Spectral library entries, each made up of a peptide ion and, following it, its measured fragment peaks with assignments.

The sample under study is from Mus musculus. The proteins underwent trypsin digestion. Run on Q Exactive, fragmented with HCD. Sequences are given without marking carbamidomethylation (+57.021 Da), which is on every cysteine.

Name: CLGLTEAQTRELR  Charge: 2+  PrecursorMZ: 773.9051
[110.072,0.096]
[115.087,0.095]
[129.103,0.299]
[130.087,0.093]
[147.113,0.120]
[171.150,0.113]
[175.119,0.496] y1
[208.108,0.116]
[209.092,0.087]
[210.025,0.196]
[226.119,0.411]
[227.103,0.134]
[242.150,0.109]
[246.128,0.378] a2
[258.109,0.135]
[274.123,0.164] b2
[288.204,0.940] y2
[331.144,0.390] b3
[337.151,1.000]
[339.203,0.095]
[437.249,0.226] y7++
[444.229,0.090] b4
[450.236,0.125]
[467.262,0.089]
[484.205,0.097]
[578.295,0.096]
[623.281,0.096]
[637.349,0.109] y11++
[642.810,0.124]
[674.808,0.825]
[707.344,0.094]
[724.390,0.151]
[728.401,0.204]
[733.407,0.606]
[742.413,0.474]
[743.883,0.105]
[744.382,0.111]
[745.378,0.150]
[751.893,0.298]
[756.386,0.105]
[764.900,0.489] parent-H2O++
[765.394,0.914] parent-NH3++
[767.078,0.472]
[767.410,0.603]
[767.742,0.361]
[788.429,0.129]
[788.923,0.239]
[834.413,0.318]
[856.463,0.121] y7-NH3
[861.955,0.122]
[865.416,0.116]
[917.472,0.143]
[925.989,0.104]
[982.531,0.112]
[985.513,0.090] y8-NH3
[999.549,0.095]
[1086.552,0.194] y9-NH3
[1156.574,0.094]
[1231.621,0.102] a11
[1240.688,0.098]
[1256.668,0.240] y11-NH3
[1259.608,0.493] b11
[1372.695,0.193] b12
[1465.816,0.112]
Confidence: very high

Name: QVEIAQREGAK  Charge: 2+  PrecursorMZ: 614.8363
[86.097,0.062] L/I immonium
[101.072,0.025] a1
[102.056,0.026] E immonium
[111.283,0.013]
[129.066,0.011] internal GA
[129.103,0.046] y1-H2O
[130.087,0.029] y1-NH3
[147.113,0.069] y1
[171.150,0.035]
[182.129,0.063]
[183.113,0.101]
[199.145,0.021]
[200.140,0.207] a2
[210.124,0.055] b2-H2O
[211.108,0.044] b2-NH3
[218.151,0.016] y2
[228.135,0.103] b2
[235.003,0.012]
[275.172,0.069] y3
[339.167,0.054] b3-H2O
[340.150,0.057] b3-NH3
[357.177,0.074] b3
[380.210,0.019] y7++
[404.215,0.017] y4
[425.240,0.022]
[428.252,0.042]
[436.752,0.036] y8++
[452.254,0.021] b4-H2O
[453.236,0.038] b4-NH3
[470.261,0.014] b4
[492.267,0.015] y9-H2O++
[501.273,0.075] y9++
[524.273,0.011] b5-NH3
[532.775,0.020] b10-H2O++
[541.785,0.055] b10++
[550.809,0.032] y10++
[560.319,0.042] y5
[596.827,0.031]
[597.321,0.084]
[598.313,0.015]
[605.832,0.629] parent-H2O++
[606.327,1.000] parent-NH3++
[643.339,0.012]
[670.363,0.011] y6-H2O
[671.353,0.014] y6-NH3
[688.376,0.072] y6
[715.380,0.019]
[741.401,0.014] y7-H2O
[742.387,0.024] y7-NH3
[759.412,0.191] y7
[786.412,0.021]
[855.447,0.012]
[872.497,0.118] y8
[873.488,0.045]
[914.478,0.011]
[937.470,0.015] b8-NH3
[954.504,0.017] b8
[983.534,0.022] y9-H2O
[1001.539,0.215] y9
[1011.508,0.014]
[1028.527,0.019]
[1065.537,0.028] b10-NH3
[1082.554,0.026] b10
[1100.601,0.018] y10
Confidence: very high